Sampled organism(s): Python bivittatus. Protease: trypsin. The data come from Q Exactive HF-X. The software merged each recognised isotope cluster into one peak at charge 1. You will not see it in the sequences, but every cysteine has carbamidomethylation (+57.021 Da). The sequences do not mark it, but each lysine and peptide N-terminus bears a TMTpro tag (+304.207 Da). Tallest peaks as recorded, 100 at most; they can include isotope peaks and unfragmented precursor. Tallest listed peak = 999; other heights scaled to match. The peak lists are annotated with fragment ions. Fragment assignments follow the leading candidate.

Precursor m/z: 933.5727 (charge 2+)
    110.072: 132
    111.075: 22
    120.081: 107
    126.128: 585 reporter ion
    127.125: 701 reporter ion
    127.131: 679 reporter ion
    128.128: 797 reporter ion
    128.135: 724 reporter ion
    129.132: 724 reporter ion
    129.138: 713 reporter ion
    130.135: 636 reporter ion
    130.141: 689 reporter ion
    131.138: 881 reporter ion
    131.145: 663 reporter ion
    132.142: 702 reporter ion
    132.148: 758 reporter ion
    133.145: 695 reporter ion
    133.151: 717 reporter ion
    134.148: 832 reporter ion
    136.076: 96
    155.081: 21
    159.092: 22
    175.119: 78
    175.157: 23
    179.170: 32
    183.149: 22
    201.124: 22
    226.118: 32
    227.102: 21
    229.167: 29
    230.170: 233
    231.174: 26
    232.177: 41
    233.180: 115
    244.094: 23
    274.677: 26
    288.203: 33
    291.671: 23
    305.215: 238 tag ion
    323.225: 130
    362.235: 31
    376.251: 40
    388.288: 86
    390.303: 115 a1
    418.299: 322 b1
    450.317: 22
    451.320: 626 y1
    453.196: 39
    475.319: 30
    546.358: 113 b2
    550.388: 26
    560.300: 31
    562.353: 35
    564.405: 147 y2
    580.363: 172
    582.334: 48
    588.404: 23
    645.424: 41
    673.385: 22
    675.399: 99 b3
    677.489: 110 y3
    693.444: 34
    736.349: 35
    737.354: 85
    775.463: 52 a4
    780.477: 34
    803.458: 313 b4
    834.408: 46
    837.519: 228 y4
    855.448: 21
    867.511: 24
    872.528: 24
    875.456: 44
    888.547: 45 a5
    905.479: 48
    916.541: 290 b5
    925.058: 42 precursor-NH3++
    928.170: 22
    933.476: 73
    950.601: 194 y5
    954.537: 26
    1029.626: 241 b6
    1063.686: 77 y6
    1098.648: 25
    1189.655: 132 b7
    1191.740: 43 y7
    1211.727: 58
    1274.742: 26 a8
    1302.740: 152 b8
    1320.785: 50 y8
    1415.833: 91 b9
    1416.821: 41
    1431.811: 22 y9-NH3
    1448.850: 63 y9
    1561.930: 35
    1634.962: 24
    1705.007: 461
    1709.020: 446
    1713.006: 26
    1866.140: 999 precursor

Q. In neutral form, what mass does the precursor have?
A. 1865.131 Da = 2 × (m/z − 1.00728).

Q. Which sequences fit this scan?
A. LQEQIICLLK
Certainty: confident